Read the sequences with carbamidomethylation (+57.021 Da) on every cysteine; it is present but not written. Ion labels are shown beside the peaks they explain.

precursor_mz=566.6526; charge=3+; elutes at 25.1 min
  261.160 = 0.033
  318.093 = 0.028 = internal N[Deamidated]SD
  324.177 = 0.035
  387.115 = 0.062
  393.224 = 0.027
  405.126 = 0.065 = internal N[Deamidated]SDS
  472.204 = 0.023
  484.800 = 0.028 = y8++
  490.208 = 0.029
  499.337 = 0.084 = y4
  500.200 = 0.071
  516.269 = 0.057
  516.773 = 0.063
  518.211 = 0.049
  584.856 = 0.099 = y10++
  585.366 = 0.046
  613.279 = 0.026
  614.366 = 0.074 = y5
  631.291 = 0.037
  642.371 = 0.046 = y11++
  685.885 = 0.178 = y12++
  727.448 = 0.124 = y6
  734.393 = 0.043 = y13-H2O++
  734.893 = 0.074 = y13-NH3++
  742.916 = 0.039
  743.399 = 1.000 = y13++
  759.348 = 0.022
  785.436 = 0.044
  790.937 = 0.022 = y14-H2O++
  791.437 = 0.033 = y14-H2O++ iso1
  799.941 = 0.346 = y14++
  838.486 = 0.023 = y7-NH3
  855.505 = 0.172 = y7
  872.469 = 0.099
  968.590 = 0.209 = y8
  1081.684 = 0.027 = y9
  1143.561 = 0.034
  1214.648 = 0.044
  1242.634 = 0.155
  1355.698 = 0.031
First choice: VLN[Deamidated]SDSILQIDRVPK
Reliability: high
Modified residues: deamidation on N3; Formula: C74H128N20O25; Theoretical neutral mass: 1696.9360 Da; Error: +0.0 ppm; Intensity explained: 72%; Backbone bonds with an ion: 11 of 14; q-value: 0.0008; Precursor neutral mass: 1696.936 Da; Order taken from the database: R12-K15

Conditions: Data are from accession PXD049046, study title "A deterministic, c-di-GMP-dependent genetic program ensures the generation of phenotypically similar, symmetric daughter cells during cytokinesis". The specimen is from Myxococcus xanthus. Conditions of this sample: material: cells; treatment: biotin 100 µM and cephalexin 35 µg/ml; time: 4 h; medium: 1% CTT liquid medium; extract: streptavidin enrichment of biotinylated proteins, on-bead tryptic digest. The proteins had been digested by trypsin. Peptides were fragmented with HCD and the spectra were recorded on Orbitrap Exploris 480.